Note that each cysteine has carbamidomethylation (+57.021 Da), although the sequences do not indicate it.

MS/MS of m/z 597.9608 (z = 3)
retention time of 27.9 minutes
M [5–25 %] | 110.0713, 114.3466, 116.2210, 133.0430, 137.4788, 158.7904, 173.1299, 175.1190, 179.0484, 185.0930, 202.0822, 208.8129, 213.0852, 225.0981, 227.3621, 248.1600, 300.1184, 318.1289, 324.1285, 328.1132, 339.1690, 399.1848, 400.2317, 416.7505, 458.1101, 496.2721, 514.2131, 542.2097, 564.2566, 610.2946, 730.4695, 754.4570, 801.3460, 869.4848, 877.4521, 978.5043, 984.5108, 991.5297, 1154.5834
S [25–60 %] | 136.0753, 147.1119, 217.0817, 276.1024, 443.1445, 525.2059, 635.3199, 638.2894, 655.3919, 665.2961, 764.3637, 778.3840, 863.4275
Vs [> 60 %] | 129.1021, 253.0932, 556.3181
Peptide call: DHASNIYKVEGGCITK (prob. 99%)
Modifications: only the fixed ones; Elemental formula: C76H122N22O26S; Calculated monoisotopic mass: 1790.8621 Da; Error: -0.9 ppm; Share of listed intensity explained: 51%; Bond coverage: 10 of 15; Residues whose order the peaks leave open: D1-H2, S4-N5, G11-I14
Assigned peaks:
- 129.1021: y1-H2O
- 253.0932: b2
- 863.4275: y8
- 136.0753: Y immonium
- 638.2894: b6
- 764.3637: y7
- 635.3199: y6
- 147.1119: y1
- 525.2059: b5
- 324.1285: b3
- 991.5297: y9
- 110.0713: H immonium
- 133.0430: C(cam) immonium
- 225.0981: a2
- 801.3460: b7
- 610.2946: a6
- 248.1600: y2
- 1154.5834: y10
- 496.2721: y9++
Apparently also in the isolation window: DPDDVVPVGQR (2+), giving y1 175.1190, b2 213.0852, b3 328.1132, b4 443.1445, b5 542.2097, y5 556.3181, y6 655.3919, y7 754.4570, y8 869.4848, y9 984.5108

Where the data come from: The sample analysed here came from Homo sapiens. Experimental condition: strain: ARPE-19; material: small extracellular vesicles. Proteolytic enzyme: trypsin. Acquired on Q Exactive HF.